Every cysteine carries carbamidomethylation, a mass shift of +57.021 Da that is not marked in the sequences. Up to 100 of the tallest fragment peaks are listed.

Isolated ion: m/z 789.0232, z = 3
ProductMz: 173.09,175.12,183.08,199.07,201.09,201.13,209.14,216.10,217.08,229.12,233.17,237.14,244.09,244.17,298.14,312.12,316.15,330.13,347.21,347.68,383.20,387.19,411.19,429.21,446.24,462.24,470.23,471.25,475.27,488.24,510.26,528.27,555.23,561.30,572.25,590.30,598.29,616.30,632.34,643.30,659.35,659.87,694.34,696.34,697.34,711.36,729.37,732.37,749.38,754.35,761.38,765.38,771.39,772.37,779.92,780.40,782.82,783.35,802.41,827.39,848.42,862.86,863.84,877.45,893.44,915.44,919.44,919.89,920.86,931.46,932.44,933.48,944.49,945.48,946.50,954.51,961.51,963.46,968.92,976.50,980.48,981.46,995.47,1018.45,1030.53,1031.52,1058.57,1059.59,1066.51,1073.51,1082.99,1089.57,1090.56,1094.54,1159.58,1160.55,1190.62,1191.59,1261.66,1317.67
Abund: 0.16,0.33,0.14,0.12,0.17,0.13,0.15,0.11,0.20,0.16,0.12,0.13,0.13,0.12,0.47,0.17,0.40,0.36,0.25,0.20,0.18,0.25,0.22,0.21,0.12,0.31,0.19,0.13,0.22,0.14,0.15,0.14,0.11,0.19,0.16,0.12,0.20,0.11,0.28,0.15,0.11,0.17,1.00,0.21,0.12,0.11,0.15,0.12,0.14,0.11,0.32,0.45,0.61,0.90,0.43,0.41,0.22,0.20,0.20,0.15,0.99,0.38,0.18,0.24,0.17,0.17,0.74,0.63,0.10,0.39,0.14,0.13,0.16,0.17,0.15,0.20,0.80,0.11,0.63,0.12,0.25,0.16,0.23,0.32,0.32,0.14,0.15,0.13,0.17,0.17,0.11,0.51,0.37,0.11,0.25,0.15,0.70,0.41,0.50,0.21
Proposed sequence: EAEVVLCGGTESMSQAPYCVR, carrying a sodium ion in place of a proton (+21.982 Da) at an undetermined site, highly likely, 90%
Neutral mass: 2364.048 Da
What each peak is: {"694.34": "y5", "968.92": "y17^2", "765.38": "y6", "862.86": "y15^2", "330.13": "b3", "175.12": "y1", "1018.45": "y18^2", "980.48": "y8", "411.19": "b4-18", "782.82": "y14^2", "429.21": "b4", "347.68": "y5^2", "783.35": "parent-17^3", "383.20": "y6^2", "915.44": "b9", "893.44": "y7", "312.12": "b3-18", "201.09": "b2", "173.09": "a2", "510.26": "b5-18", "183.08": "b2-18", "528.27": "b5", "963.46": "y8-17", "216.10": "int(GGT)", "1082.99": "y19^2"}

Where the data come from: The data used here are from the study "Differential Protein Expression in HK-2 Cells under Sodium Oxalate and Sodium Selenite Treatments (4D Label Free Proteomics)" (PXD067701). Species of origin: Homo sapiens. The sample: strain: HK-2; material: cells. Cleaved with trypsin. MS2 spectra: HCD, acquired on Q Exactive.